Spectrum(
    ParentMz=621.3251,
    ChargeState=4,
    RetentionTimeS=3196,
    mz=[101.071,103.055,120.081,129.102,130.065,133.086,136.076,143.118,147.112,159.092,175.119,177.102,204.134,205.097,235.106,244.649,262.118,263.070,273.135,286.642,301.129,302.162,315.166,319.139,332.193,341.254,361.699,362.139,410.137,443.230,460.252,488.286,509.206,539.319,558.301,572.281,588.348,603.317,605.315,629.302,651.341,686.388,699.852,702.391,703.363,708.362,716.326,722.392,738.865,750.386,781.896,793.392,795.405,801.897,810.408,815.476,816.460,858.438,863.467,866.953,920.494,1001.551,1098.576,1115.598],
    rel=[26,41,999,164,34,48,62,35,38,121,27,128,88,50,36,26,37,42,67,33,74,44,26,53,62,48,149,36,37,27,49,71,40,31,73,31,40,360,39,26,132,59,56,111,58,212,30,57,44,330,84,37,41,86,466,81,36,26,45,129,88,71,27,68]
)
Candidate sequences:
* KIVM[Oxidation]DFLGFNWNWINKQQGK (very strong, 99%)
Modifications: oxidation on M4
Formula: C116H172N30O29S
Theoretical neutral mass: 2481.2627 Da
Precursor mass error: +3.4 ppm
Matched intensity: 86%
Bond coverage: 17 of 19
Source protein: Hypoxia-inducible factor 1-alpha inhibitor (HIF1AN, Q9NWT6)
Organism: Homo sapiens
Ions assigned:
| m/z | ion |
|---|---|
| 101.07 | imm. Q |
| 120.08 | imm. F |
| 129.10 | y1-H2O |
| 147.11 | y1 |
| 159.09 | imm. W |
| 177.10 | GF-CO internal |
| 204.13 | y2 |
| 205.10 | GF internal |
| 244.65 | b4 2+ |
| 262.12 | FN internal |
| 263.07 | M[Oxidation]D internal |
| 273.14 | NW-CO internal |
| 301.13 | NW internal |
| 302.16 | b5 2+ |
| 315.17 | y3-NH3 |
| 319.14 | GFN internal |
| 332.19 | y3 |
| 341.25 | b3 |
| 362.14 | VM[Oxidation]D internal |
| 410.14 | M[Oxidation]DF internal |
| 460.25 | y4 |
| 488.29 | b4 |
| 509.21 | VM[Oxidation]DF internal |
| 539.32 | b5-CH4SO |
| 558.30 | y9 2+ |
| 588.35 | y5 |
| 603.32 | b5 |
| 651.34 | y10 2+ |
| 686.39 | b6-CH4SO |
| 699.85 | y11-NH3 2+ |
| 702.39 | y6 |
| 708.36 | y11 2+ |
| 722.39 | a6 |
| 750.39 | b6 |
| 781.90 | y12 2+ |
| 801.90 | y13-NH3 2+ |
| 810.41 | y13 2+ |
| 815.48 | y7 |
| 858.44 | y14-NH3 2+ |
| 863.47 | b7 |
| 866.95 | y14 2+ |
| 920.49 | b8 |
| 1001.55 | y8 |
| 1098.58 | y9-NH3 |
| 1115.60 | y9 |

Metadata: Species sampled: Homo sapiens. Sample details: strain: HEK293T; medium: DMEM with 10% fetal calf serum and 2 mM glutamine; method: Q Exactive, HCD, label-free. Enzyme used for proteolysis: trypsin. Fragment ions were generated by HCD.